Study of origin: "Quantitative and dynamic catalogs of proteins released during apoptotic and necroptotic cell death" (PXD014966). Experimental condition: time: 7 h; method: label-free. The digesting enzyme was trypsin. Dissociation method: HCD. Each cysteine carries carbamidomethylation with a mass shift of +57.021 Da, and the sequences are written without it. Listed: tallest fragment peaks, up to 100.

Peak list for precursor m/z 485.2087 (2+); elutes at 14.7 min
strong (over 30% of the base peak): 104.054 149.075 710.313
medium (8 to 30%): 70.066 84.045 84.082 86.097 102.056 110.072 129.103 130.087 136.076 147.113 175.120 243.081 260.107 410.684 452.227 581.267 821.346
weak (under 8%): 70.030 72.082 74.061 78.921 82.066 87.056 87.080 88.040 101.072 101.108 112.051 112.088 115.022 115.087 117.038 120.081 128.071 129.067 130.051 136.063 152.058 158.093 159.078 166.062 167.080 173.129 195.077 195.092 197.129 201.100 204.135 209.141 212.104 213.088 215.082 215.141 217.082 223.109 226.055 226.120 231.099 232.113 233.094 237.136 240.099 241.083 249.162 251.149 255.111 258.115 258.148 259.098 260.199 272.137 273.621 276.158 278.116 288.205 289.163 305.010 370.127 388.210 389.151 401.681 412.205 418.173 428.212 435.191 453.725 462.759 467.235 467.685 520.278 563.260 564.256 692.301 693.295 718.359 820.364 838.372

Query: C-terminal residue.
R (arginine).

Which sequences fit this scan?
MQEEYNR, probability 99%

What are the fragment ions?
104.05 (M immonium), 710.31 (y5), 175.12 (y1), 410.68 (y6-H2O++), 260.11 (b2), 136.08 (Y immonium), 102.06 (E immonium), 581.27 (y4), 84.05 (E-H2O immonium), 452.23 (y3), 243.08 (b2-NH3), 821.35 (y6-NH3), 112.09 (R-NH3 immonium), 289.16 (y2), 838.37 (y6), 101.07 (Q immonium), 272.14 (y2-NH3), 692.30 (y5-H2O), 158.09 (y1-NH3), 563.26 (y4-H2O), 389.15 (b3), 87.06 (N immonium), 232.11 (a2), 820.36 (y6-H2O), 278.12 (int YN)

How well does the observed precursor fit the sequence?
The calculated m/z is 485.2084, so the error is +0.7 ppm.